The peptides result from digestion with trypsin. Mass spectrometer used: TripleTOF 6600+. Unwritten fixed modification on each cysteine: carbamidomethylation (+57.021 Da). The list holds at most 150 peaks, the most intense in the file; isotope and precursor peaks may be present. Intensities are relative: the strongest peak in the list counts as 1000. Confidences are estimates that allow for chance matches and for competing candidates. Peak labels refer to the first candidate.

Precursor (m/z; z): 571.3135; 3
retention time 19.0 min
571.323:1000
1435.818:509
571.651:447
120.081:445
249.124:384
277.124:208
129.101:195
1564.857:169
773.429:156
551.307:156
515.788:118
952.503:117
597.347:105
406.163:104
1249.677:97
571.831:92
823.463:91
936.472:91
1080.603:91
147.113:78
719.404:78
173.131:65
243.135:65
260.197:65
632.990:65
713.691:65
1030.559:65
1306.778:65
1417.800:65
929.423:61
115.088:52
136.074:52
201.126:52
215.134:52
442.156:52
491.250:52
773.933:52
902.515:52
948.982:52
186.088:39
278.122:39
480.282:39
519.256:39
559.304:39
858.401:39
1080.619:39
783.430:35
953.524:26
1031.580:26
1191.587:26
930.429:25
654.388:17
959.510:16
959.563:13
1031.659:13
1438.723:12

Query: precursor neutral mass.
1710.919 Da, found by subtracting 1.00728 from the m/z and multiplying the difference by 3.

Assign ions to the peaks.
m/z 147.113: y1+ +K
m/z 823.463: y7+
m/z 952.503: y8+ +E
m/z 1080.603: y9+ +K
m/z 597.347: y10++ +I
m/z 1306.778: y11+ +I
m/z 1435.818: y12+ +E
m/z 1564.857: y13+ +E
m/z 406.163: b3+ +FEE
m/z 1191.587: b10+
m/z 129.101: y1-H2O+
m/z 1417.800: y12-H2O+
m/z 249.124: a2+
m/z 243.135: int. EI
m/z 120.081: immonium F

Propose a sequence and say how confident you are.
1. FEEIIKETSNFVKK - very high, 99%

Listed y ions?
y1, y7, y8, y9, y10, y11, y12 and y13.